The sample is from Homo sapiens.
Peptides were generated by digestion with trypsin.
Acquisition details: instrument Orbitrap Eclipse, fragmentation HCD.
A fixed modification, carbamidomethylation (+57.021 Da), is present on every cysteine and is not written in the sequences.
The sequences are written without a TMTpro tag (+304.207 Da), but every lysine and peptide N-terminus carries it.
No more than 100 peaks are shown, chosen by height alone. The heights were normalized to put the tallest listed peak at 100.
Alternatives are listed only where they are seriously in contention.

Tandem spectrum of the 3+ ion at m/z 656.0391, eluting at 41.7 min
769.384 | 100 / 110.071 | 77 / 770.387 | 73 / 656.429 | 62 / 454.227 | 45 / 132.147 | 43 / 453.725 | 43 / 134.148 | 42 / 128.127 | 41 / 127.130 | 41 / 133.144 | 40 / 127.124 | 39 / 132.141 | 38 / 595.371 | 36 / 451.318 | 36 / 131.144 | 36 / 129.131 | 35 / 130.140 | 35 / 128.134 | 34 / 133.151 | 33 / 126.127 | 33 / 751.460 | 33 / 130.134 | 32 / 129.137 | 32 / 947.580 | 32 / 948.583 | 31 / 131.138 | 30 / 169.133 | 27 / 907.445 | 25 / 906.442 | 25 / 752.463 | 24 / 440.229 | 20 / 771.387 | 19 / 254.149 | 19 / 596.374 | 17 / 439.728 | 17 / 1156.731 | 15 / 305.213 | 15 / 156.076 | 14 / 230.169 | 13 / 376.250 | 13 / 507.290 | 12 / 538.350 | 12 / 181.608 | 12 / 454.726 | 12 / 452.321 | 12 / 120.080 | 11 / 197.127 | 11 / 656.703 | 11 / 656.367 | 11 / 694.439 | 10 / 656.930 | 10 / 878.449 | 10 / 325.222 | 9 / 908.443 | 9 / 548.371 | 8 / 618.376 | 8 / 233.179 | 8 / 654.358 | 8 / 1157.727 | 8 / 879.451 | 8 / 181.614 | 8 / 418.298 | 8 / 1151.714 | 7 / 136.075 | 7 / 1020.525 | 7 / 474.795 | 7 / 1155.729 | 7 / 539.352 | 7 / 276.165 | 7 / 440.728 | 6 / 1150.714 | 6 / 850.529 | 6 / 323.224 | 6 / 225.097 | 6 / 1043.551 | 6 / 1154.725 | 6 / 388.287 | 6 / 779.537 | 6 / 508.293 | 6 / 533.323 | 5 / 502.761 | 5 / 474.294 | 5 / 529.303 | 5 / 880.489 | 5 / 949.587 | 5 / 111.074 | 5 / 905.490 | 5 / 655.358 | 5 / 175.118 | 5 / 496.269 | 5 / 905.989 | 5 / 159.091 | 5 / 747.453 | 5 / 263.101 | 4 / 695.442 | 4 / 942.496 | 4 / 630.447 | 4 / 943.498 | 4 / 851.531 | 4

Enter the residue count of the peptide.
It has 13 residues.

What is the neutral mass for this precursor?
M = (m/z − 1.00728) × 3 = 1965.095 Da.

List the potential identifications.
AMFDHIPVGVGSK
Conf.: 0.99

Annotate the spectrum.
110.071 is immonium H, 111.074 is immonium H M+1, 120.080 is immonium F, 126.127 is reporter, 127.124 is reporter, 127.130 is reporter, 128.127 is reporter, 128.134 is reporter, 129.131 is reporter, 129.137 is reporter, 130.134 is reporter, 130.140 is reporter, 131.138 is reporter, 131.144 is reporter, 132.141 is reporter, 132.147 is reporter, 133.144 is reporter, 133.151 is reporter, 134.148 is reporter, 169.133 is internal-PV-CO, 197.127 is internal-PV, 254.149 is internal-PVG, 263.101 is internal-FD, 305.213 is cleaved tag, 376.250 is b1, 451.318 is y1, 452.321 is y1 M+1, 453.725 is b5++, 454.227 is b5++ M+1, 454.726 is b5++ M+2, 474.294 is y7++, 507.290 is b2, 508.293 is b2 M+1, 538.350 is y2, 539.352 is y2 M+1, 595.371 is y3, 596.374 is y3 M+1, 654.358 is b3, 655.358 is b3 M+1, 694.439 is y4, 695.442 is y4 M+1, 751.460 is y5, 752.463 is y5 M+1, 769.384 is b4, 770.387 is b4 M+1, 771.387 is b4 M+2, 850.529 is y6, 851.531 is y6 M+1, 878.449 is a5, 879.451 is a5 M+1, 906.442 is b5, 907.445 is b5 M+1, 908.443 is b5 M+2, 947.580 is y7, 948.583 is y7 M+1, 949.587 is y7 M+2

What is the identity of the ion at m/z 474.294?
What appears at m/z 474.294 is y7++, namely the last 7 residues (PVGVGSK), charge 2+.